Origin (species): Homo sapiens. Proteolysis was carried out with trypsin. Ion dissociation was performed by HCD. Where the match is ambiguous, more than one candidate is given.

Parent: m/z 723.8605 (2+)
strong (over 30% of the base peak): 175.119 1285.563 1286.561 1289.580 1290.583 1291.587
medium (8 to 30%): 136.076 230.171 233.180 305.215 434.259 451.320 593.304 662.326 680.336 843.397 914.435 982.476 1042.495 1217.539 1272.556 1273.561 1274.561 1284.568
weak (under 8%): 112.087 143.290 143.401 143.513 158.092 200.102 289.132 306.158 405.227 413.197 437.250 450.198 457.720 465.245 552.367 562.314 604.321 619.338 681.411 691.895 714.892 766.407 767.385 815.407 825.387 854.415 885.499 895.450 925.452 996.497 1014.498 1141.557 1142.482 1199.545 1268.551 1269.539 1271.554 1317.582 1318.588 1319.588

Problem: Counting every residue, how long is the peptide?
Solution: Number of residues: 10.

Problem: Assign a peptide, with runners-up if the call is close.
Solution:
- (tmtpro)-C(cam)GASYAQVMR (prob. 99%)

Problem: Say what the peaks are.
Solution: 175.119 -> y1 +R, 306.158 -> y2 +M, 405.227 -> y3 +V, 604.321 -> y5 +AQ, 767.385 -> y6 +Y, 854.415 -> y7 +S, 925.452 -> y8 +A, 982.476 -> y9 +G, 465.245 -> b1 +(tmtpro)-C(cam), 593.304 -> b3 +GA, 680.336 -> b4 +S, 843.397 -> b5 +Y, 914.435 -> b6 +A, 1042.495 -> b7 +Q, 1141.557 -> b8 +V, 158.092 -> y1-NH3, 289.132 -> y2-NH3, 662.326 -> b4-H2O, 825.387 -> b5-H2O, 437.250 -> a1, 815.407 -> a5, 1014.498 -> a7, 450.198 -> internal SYAQ, 112.087 -> imm. R-NH3, 136.076 -> imm. Y, 305.215 -> intact tag

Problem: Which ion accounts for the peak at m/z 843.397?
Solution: The ion b5 accounts for m/z 843.397: the first 5 residues (CGASY), charge 1+.